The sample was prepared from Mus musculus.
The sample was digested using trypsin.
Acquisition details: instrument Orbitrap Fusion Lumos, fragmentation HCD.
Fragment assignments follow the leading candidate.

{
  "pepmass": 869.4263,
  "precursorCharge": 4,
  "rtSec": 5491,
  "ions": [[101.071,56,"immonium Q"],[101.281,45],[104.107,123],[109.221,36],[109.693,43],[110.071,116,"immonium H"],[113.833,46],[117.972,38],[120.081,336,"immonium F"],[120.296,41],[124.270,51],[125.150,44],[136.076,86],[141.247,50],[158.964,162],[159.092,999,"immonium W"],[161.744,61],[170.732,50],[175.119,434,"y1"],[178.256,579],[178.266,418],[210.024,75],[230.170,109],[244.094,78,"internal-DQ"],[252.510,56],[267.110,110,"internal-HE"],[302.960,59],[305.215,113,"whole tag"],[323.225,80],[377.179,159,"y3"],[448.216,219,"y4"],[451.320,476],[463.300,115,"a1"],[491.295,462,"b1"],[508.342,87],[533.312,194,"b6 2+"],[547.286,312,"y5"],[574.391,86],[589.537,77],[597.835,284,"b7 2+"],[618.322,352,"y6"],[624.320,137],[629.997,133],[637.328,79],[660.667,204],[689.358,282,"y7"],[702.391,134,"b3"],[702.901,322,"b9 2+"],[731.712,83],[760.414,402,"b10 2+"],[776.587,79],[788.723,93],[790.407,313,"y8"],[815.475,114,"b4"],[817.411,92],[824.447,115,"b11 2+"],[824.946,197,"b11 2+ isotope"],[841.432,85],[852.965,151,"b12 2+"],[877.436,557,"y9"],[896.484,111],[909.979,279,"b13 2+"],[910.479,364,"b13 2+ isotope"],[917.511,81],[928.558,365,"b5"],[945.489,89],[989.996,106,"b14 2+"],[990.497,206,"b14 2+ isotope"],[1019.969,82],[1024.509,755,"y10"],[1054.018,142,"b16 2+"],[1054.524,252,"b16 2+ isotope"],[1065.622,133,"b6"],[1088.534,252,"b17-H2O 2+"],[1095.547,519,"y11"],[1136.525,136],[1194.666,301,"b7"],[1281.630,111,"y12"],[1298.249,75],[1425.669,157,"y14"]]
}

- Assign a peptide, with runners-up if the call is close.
  (+304.21)-WPNLIHEPLDQGNC(+57.02)AGSWAFSTAAVASDR
Chance of being right: 0.99

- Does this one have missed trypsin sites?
  No, none.

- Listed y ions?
  y1, y3, y4, y5, y6, y7, y8, y9, y10, y11, y12 and y14.